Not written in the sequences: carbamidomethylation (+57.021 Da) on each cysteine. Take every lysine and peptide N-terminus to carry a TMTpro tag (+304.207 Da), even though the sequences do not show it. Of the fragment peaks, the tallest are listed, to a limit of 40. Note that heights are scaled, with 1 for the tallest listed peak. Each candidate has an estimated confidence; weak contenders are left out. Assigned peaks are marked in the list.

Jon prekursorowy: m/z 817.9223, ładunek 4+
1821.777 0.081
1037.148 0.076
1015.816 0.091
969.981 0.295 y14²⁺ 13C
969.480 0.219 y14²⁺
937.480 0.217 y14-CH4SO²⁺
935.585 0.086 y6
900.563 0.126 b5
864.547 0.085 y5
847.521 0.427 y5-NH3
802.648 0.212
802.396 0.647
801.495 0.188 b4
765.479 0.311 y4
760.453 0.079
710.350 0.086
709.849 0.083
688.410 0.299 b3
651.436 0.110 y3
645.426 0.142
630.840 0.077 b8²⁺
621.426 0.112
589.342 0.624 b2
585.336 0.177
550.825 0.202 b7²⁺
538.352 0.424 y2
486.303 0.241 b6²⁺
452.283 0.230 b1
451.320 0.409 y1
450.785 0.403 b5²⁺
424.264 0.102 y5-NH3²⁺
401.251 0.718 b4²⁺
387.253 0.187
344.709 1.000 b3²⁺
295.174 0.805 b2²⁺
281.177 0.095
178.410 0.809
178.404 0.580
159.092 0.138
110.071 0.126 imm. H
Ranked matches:
* FHVIVAECAPFCQGHEM[Oxidation]AVNLSK (prob. 0.99)
Elemental formula: C132[13C]14H228N34[15N]4O40S3
Calculated mass: 3267.6488 Da
Precursor error: +3.4 ppm
Intensity explained: 68%
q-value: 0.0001
Source protein: Translation initiation factor eIF2B subunit beta (EIF2B2, P49770)
Position in protein: 187-209
Species: Homo sapiens
Order not shown by the fragments: P10-M17

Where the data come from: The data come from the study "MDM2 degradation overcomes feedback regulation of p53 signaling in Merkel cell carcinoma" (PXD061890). The sample was sourced from Homo sapiens. Digestion protease: trypsin. Instrument used: Orbitrap Fusion Lumos. Fragmentation used: HCD.